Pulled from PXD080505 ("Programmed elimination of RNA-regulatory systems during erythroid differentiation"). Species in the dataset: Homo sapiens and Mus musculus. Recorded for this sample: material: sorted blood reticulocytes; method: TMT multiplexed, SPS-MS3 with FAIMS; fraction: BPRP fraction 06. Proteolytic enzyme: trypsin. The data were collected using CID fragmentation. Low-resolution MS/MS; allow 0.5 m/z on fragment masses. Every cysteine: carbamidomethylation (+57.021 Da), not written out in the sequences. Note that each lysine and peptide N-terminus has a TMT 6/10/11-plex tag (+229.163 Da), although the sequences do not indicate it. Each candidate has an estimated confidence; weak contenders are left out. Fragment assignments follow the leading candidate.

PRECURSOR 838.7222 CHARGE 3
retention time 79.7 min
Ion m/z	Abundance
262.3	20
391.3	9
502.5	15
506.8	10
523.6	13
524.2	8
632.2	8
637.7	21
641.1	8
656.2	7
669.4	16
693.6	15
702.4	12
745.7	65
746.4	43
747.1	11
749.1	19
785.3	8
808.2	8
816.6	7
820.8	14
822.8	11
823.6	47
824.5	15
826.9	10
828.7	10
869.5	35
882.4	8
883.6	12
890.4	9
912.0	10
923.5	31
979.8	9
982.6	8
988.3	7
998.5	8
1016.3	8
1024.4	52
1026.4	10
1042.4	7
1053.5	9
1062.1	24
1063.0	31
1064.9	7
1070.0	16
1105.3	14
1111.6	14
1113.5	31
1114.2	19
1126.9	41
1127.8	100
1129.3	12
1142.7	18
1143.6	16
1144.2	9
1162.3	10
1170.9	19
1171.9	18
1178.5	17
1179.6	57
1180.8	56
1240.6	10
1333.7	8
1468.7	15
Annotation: 262.3: y2, 391.3: y3, 1024.4: y9, 637.7: y11 2+, 702.4: y12 2+, 823.6: y14 2+, 923.5: y16 2+, 988.3: y17 2+, 669.4: b3, 869.5: b5, 982.6: b6, 1111.6: b7, 1240.6: b8, 745.7: b10 2+, 883.6: b12 2+, 912.0: b13 2+, 1063.0: b16 2+, 1126.9: b17 2+, 1170.9: b18 2+
Sequence: FYEAELEELDFQGATEESR + a sodium ion in place of a proton (+21.982 Da) (site open)
Confidence: probable, 90%
Neutral mass: 2513.145 Da